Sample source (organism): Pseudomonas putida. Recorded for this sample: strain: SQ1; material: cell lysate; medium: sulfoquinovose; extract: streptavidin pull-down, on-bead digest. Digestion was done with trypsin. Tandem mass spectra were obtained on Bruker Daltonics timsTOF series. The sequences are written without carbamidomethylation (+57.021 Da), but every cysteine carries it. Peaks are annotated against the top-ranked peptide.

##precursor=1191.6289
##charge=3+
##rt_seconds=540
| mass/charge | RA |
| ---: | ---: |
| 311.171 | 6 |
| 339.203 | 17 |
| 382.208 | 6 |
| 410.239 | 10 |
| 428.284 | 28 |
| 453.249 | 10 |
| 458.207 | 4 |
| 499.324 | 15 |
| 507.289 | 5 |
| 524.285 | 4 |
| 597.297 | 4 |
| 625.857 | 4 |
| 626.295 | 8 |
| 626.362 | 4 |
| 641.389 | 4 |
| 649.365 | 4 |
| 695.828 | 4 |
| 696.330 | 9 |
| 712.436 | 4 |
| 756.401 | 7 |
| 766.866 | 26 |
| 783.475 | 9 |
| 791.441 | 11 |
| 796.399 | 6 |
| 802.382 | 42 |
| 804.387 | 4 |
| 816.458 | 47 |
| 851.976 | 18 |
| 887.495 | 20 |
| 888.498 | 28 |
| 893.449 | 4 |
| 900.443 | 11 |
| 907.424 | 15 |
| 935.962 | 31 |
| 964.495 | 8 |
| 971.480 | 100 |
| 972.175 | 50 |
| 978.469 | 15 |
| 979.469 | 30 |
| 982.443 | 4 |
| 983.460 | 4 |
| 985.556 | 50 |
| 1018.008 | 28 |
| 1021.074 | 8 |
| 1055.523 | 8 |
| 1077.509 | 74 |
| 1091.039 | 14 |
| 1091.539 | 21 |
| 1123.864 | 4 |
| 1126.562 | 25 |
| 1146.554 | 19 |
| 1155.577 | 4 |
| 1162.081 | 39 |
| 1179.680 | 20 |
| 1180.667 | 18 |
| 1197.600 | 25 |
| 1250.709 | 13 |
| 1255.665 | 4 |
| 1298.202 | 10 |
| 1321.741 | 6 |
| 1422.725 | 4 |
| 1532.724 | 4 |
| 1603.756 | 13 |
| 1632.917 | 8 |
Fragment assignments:
y4 428.284
y5 +A 499.324
y7 +AA 641.389
y8 +A 712.436
y9 +A 783.475
y13 1179.680
y14 +A 1250.709
y14^2 625.857
y15 +A 1321.741
y23^2 985.556
y24^2 +A 1021.074
y30^2 1298.202
b6 597.297
b8 +FY 907.424
b9 +A 978.469
b11 +PA 1146.554
b15 1532.724
b16 +A 1603.756
AAAP internal 311.171
AAPV internal 339.203
PVAAA internal 410.239
PM[+15.9949]AAA internal 458.207
PAAAPV internal 507.289
y14^2 iso1 626.362
Proposed peptide: TPAAQQFYAPAPM[+15.9949]AAAPAAAPVAAAAPVAEAAAAAPALK (prob. 40%)
Precursor neutral mass: 3571.865 Da